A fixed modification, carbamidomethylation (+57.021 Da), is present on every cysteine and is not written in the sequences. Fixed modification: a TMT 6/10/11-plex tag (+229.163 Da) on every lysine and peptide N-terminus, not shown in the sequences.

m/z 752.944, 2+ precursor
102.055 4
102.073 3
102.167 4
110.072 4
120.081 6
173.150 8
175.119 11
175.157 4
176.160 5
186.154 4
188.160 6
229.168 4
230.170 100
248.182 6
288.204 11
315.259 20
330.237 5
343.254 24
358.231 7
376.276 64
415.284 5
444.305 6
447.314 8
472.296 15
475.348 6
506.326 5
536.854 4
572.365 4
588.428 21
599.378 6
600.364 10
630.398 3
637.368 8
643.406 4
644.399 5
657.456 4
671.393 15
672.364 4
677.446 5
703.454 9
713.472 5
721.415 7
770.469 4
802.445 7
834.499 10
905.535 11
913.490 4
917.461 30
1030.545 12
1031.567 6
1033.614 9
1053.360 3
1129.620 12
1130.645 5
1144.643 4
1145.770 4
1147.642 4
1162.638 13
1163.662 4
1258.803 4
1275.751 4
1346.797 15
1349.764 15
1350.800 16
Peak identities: 376.276 is y1, 475.348 is y2, 588.428 is y3, 703.454 is y4, 834.499 is y5, 905.535 is y6, 1162.638 is y8, 343.254 is b1, 472.296 is b2, 600.364 is b3, 671.393 is b4, 917.461 is b6, 1030.545 is b7, 1129.620 is b8, 315.259 is a1, 444.305 is a2, 572.365 is a3, 102.055 is immonium E, 230.170 is whole tag
Peptide matches:
* IEQAMDLVK - near certain
Mods: only the fixed ones | Elemental formula: C61[13C]8H119N13[15N]2O19S | Calculated monoisotopic mass: 1503.8736 Da | Intensity explained: 59% | Neutral mass: 1503.873 Da | Order taken from the database: none

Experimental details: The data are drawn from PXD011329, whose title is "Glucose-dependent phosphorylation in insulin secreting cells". Sampled organism(s): Rattus norvegicus. The peptides come from proteins digested with trypsin. Recorded on LTQ Orbitrap Elite.